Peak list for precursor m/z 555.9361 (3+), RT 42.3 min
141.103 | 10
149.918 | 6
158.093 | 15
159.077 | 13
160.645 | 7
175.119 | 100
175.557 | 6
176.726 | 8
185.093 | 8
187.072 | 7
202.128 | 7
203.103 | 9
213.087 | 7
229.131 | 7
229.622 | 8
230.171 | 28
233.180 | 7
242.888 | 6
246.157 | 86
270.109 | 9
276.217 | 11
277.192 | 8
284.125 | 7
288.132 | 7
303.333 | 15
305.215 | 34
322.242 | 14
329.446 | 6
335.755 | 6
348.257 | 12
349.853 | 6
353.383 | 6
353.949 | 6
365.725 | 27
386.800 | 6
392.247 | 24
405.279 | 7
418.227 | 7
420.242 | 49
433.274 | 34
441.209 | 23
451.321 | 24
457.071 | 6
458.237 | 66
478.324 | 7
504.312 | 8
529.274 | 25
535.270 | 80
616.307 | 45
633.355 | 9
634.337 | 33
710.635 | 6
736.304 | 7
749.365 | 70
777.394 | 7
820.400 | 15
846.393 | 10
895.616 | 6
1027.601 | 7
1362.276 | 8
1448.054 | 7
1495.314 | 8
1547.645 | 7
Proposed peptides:
- (tmtpro)-DDVDATESAPADR, probability 0.95
Chemical formula: C61[13C]7H109N17[15N]2O29
Theoretical neutral mass: 1664.7814 Da
Bond coverage: 9 of 12
Order not shown by the fragments: T6-E7, P10-D12
Peak assignments: y1 = 175.119, b2 = 535.270, b4 = 749.365, y4 = 458.237, b1 = 420.242, y6 = 616.307, whole tag = 305.215, b3 = 634.337, y5 = 529.274, a1 = 392.247, y4-NH3 = 441.209, y1-NH3 = 158.093, b5 = 820.400, internal SA = 159.077, y8 = 846.393, y4^2 = 229.622, internal PAD = 284.125, internal DA = 187.072

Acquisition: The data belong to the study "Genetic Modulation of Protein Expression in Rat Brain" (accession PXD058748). Sample organism: Rattus norvegicus. Experimental condition: material: whole brain. Proteolysis was carried out with trypsin. Instrument used: Orbitrap Fusion. Fragmentation used: HCD.